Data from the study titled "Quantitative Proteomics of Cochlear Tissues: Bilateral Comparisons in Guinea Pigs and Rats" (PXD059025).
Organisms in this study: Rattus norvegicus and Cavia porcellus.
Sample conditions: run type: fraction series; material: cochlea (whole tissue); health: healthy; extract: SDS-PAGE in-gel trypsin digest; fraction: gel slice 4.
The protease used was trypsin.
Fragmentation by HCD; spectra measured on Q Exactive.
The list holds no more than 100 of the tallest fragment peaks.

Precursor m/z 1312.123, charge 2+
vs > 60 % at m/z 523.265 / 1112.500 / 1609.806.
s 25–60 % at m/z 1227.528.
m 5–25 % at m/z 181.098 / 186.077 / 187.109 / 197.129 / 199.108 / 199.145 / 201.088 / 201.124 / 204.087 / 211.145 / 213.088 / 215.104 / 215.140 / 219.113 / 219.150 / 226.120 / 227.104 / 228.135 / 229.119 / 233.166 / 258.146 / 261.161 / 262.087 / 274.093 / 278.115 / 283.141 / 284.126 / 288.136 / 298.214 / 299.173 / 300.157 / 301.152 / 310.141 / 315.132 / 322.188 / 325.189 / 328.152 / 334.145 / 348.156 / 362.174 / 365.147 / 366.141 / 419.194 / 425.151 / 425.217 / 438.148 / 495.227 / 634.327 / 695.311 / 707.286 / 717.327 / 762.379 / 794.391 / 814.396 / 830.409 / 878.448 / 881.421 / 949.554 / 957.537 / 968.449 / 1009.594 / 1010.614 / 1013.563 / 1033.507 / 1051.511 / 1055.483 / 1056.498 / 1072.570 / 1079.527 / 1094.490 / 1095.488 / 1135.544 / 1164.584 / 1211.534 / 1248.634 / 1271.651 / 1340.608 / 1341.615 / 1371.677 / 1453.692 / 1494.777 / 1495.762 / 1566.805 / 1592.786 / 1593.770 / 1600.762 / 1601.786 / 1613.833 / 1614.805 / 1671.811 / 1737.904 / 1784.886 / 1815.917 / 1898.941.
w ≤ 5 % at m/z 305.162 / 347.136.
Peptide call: TC(cam)YNSVNIAFLIDGSSSVGDSNFR, probability 99%
Modified residues: carbamidomethylation on C2; Share of listed intensity explained: 41%; Precursor neutral mass: 2622.231 Da; Stretches of unproven order: T1-C2, N4-V6, G19-D20, S21-N22, F23-R24
Identified fragments:
* 322.19 = y2
* 523.27 = y4
* 695.31 = y6
* 794.39 = y7
* 881.42 = y8
* 968.45 = y9
* 1055.48 = y10
* 1112.50 = y11
* 1227.53 = y12
* 1340.61 = y13
* 1453.69 = y14
* 1600.76 = y15
* 1671.81 = y16
* 1784.89 = y17
* 1898.94 = y18
* 262.09 = b2
* 425.15 = b3
* 305.16 = y2-17
* 1094.49 = y11-18
* 1095.49 = y11-17
* 707.29 = b6-18
* 283.14 = internal-NSV-18
* 299.17 = internal-NIA
* 301.15 = internal-NSV
* 347.14 = internal-YNS-18
* 365.15 = internal-YNS
* 438.15 = internal-C(cam)YN
* 1341.62 = y13 iso1